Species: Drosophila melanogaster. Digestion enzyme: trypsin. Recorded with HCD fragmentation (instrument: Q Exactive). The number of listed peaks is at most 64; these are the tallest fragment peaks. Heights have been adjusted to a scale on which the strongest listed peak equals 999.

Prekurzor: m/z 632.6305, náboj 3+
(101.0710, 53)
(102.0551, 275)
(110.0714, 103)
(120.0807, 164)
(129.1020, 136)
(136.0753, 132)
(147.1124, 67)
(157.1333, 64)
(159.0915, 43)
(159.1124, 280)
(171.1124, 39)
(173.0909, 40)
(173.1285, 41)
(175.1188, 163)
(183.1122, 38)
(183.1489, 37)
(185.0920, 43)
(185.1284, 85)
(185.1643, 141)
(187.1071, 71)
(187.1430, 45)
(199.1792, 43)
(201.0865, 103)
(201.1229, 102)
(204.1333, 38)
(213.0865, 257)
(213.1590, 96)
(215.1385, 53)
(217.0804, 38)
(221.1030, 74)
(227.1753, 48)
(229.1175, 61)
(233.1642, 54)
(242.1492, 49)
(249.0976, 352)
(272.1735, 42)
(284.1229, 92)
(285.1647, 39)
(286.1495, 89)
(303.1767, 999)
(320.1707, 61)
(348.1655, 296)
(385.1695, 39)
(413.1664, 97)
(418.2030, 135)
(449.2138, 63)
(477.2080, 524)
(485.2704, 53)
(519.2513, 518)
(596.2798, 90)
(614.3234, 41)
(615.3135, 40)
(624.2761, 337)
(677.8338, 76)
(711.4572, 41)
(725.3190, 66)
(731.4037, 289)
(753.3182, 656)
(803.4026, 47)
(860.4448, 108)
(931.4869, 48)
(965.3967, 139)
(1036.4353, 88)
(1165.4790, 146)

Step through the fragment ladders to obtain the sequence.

The precursor has m/z 632.6305 and charge 3+, which gives a neutral mass of 1894.870 Da.

y series, C-terminal residue first, counted from water plus a proton (19.018):
y1 175.1188: +156.1010 = R
y2 303.1767: +128.0579 = Q
y3 418.2030: +115.0263 = D
y4 519.2513: +101.0483 = T
y6 731.4037: +212.1524 = a gap that may be L/I + V (this step gives no order)
y7 860.4448: +129.0411 = E
y8 931.4869: +71.0421 = A
Gap between the last y ion and the whole peptide (MH+): 964.39 = a gap, left open

The b ladder begins at 1.007 (a proton) and is read from the N-terminus:
b2 249.0976: +248.0903 = a gap that may be M(+15.99) + T (this step gives no order)
b3 348.1655: +99.0679 = V
b4 477.2080: +129.0425 = E
b5 624.2761: +147.0681 = F
b6 753.3182: +129.0421 = E
b8 965.3967: +212.0785 = a gap that may be D + P (this step gives no order)
b9 1036.4353: +71.0386 = A
b10 1165.4790: +129.0437 = E

Reading, N- to C-terminus: <gap 248.0903>VEFE<gap 212.0785>AE<gap 212.1524>TDQR (unresolved stretches are given as masses).

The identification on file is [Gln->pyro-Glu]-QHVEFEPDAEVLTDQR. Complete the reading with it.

248.0903 = [Gln->pyro-Glu]-QH (calculated 248.091)
212.0785 = PD (calculated 212.080)
212.1524 = VL (calculated 212.152)
Its calculated mass is 1894.870 Da, and the precursor gives 1894.870.

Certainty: 0.99
Marked peaks:
ion	m/z
y1	175.1188
y2	303.1767
y3	418.2030
y4	519.2513
y6	731.4037
y7	860.4448
y8	931.4869
b2	249.0976
b3	348.1655
b4	477.2080
b5	624.2761
b6	753.3182
b8	965.3967
b9	1036.4353
b10	1165.4790
y2-H2O	285.1647
y2-NH3	286.1495
y5-H2O	614.3234
y5-NH3	615.3135
a2	221.1030
a3	320.1707
a4	449.2138
a5	596.2798
a6	725.3190
internal AE-CO	173.0909
internal PD-CO	185.0920
internal VL-CO	185.1643
internal LT-CO	187.1430
internal AE	201.0865
internal VE-CO	201.1229
internal PD	213.0865
internal VL	213.1590
internal LT	215.1385
internal TD	217.0804
internal VE	229.1175
internal PDA	284.1229
internal EPDA	413.1664
immonium Q	101.0710
immonium E	102.0551
immonium H	110.0714
immonium F	120.0807